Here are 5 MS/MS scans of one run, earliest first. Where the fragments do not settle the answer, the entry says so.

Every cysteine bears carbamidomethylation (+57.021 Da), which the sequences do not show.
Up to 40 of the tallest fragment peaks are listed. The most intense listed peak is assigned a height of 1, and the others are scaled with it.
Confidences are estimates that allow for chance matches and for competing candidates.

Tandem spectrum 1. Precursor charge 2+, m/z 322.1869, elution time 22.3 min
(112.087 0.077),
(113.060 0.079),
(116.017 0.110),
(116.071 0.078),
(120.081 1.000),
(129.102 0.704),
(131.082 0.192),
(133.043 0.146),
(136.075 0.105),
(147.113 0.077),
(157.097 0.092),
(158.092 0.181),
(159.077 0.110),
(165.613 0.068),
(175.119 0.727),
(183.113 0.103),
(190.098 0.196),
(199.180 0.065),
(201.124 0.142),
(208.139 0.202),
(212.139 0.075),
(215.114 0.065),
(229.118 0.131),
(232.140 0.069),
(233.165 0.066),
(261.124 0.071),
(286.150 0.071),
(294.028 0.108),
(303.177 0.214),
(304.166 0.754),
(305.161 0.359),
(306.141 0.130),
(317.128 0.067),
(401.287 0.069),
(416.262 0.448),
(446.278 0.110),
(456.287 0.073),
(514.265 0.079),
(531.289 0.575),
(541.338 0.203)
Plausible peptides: unidentified

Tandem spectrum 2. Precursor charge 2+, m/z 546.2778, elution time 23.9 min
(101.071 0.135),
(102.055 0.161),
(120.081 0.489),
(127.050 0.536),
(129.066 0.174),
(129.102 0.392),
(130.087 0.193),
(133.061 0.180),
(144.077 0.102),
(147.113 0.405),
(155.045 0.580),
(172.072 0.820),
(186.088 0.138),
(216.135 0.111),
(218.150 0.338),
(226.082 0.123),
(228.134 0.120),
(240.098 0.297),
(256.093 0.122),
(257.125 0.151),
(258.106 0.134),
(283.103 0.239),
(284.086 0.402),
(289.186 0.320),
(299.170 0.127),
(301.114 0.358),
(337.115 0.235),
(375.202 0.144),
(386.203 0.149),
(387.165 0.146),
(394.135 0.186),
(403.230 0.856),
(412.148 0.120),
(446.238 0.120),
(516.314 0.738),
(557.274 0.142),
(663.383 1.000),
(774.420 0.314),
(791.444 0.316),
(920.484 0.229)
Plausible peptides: none found

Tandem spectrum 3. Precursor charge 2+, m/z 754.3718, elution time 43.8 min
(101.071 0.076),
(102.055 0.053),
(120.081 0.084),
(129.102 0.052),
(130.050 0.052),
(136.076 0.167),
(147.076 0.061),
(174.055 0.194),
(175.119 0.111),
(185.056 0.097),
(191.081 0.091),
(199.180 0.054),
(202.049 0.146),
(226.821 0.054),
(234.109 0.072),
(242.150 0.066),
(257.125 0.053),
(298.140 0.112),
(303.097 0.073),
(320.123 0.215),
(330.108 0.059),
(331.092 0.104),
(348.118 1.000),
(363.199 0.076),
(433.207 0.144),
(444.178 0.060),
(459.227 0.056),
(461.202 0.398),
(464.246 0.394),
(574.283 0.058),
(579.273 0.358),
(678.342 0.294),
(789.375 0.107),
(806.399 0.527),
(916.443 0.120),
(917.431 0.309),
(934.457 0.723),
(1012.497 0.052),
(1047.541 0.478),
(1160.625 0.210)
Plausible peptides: not identified

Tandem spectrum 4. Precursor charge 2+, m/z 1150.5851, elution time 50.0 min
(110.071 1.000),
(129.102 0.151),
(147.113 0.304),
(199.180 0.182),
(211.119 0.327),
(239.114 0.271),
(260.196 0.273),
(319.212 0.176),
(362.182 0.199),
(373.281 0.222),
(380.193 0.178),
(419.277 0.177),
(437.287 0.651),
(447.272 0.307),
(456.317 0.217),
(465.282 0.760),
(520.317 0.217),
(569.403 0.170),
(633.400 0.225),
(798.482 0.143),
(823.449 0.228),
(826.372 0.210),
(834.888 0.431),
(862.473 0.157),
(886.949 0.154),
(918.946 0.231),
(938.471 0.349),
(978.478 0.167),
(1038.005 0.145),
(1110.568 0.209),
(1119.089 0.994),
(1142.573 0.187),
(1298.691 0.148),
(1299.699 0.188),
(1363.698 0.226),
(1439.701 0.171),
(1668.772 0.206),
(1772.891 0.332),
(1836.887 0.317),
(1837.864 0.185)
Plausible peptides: no confident match
A peptide near this m/z would explain some peaks: IITHPNFNGNTLDNDIM(ox)LIK, charge 2, m/z 1150.09; its peaks: y1 = 147.113; y2 = 260.196; y3 = 373.281; b4 = 465.282; y4 = 520.317; y5 = 633.400; b7 = 823.449; y7 = 862.473

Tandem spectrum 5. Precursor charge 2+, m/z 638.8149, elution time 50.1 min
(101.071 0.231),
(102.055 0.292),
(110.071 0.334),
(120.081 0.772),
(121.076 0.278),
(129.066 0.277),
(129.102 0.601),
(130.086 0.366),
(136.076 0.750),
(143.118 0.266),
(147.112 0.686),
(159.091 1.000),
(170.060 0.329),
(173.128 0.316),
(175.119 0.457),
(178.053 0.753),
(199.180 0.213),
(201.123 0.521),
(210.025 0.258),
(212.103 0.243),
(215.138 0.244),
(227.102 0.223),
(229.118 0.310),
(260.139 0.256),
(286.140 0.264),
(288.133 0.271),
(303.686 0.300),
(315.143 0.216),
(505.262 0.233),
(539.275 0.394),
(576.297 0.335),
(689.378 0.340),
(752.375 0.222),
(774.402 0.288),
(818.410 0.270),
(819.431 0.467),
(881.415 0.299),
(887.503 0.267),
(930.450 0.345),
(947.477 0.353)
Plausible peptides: not identified

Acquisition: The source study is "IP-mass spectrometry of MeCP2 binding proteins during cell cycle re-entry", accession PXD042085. This one is from Mus musculus. The sample: strain: NIH3T3; material: cells; time: 9 hours. Cleaved with trypsin. Mass spectrometer: Q Exactive.